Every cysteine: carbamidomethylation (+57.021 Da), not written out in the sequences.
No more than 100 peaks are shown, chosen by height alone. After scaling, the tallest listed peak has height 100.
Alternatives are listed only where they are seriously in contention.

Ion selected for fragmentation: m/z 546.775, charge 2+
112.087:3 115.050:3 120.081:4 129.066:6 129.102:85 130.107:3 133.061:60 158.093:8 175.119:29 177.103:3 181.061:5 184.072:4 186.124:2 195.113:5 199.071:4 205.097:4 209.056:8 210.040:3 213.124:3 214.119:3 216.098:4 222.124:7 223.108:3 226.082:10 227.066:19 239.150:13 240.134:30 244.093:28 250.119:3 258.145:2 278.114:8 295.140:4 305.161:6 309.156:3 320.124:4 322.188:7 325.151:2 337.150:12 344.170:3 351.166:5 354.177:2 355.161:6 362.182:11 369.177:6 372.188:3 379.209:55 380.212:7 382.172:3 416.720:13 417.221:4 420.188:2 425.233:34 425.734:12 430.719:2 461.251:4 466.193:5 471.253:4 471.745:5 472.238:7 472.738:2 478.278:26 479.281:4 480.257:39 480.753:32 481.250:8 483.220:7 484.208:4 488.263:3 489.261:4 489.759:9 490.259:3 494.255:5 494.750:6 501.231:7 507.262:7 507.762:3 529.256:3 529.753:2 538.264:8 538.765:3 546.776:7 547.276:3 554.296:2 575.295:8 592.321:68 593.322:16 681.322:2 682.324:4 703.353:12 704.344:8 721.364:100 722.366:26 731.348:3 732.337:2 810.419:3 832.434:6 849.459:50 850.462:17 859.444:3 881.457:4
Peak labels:
175.119	y(1)
322.188	y(2)
379.209	y(3)
478.278	y(4)
592.321	y(5)
721.364	y(6)
849.459	y(7)
425.233	y(7)(2+)
489.261	y(8)(2+)
244.093	b(2)
372.188	b(3)
501.231	b(4)
158.093	y(1)-17
305.161	y(2)-17
362.182	y(3)-17
461.251	y(4)-17
575.295	y(5)-17
703.353	y(6)-18
704.344	y(6)-17
832.434	y(7)-17
416.720	y(7)-17(2+)
480.257	y(8)-18(2+)
226.082	b(2)-18
227.066	b(2)-17
354.177	b(3)-18
355.161	b(3)-17
483.220	b(4)-18
484.208	b(4)-17
216.098	a(2)
538.264	precursor-17(2+)
546.776	precursor(2+)
177.103	int GF-28
186.124	int NV-28
205.097	int GF
214.119	int NV
240.134	int KE-18
258.145	int KE
471.253	int KENV
112.087	Imm-R-17
120.081	Imm-F
380.212	y(3) M+1
417.221	y(7)-17(2+) M+1
425.734	y(7)(2+) M+1
479.281	y(4) M+1
538.765	precursor-17(2+) M+1
547.276	precursor(2+) M+1
593.322	y(5) M+1
722.366	y(6) M+1
850.462	y(7) M+1
Best candidate: DQKENVGFR
Match confidence: confident
Theoretical neutral mass: 1091.5360 Da
Bond coverage: 8 of 8
Observed mass: 1091.535 Da

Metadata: Frag. method: HCD. These are synthetic peptides, not a digest.